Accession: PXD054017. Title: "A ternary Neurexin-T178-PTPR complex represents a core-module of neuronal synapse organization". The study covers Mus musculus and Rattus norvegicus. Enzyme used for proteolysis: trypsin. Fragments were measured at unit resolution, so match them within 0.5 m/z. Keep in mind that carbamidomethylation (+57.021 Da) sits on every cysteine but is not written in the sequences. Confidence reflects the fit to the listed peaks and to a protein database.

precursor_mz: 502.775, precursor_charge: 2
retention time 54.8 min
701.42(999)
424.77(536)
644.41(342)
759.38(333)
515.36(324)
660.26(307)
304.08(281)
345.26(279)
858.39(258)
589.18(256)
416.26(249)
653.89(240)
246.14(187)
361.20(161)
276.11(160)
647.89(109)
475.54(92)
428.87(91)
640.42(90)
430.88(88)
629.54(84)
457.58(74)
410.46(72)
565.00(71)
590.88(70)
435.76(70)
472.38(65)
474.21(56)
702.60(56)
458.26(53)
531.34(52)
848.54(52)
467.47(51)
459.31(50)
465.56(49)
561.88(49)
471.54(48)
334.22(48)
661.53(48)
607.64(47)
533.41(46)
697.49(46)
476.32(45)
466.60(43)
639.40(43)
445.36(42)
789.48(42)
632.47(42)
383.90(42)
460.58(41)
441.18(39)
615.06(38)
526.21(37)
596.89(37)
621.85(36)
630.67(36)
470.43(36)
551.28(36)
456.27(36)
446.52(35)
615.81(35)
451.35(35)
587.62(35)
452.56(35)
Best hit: (fo)-GAFGEVAVVK
Chance of being right: 90%
Formula: C46H73N11O14
Intensity explained: 64%
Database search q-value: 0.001
Observed mass: 1003.535 Da
Peaks accounted for: y2 (246.14), a3 (276.11), b3 (304.08), y3 (345.26), b4 (361.20), y4 (416.26), y8 2+ (424.77), y5 (515.36), b6 (589.18), y6 (644.41), b7 (660.26), y7 (701.42), y7 iso1 (702.60), b8 (759.38), y8 (848.54), b9 (858.39)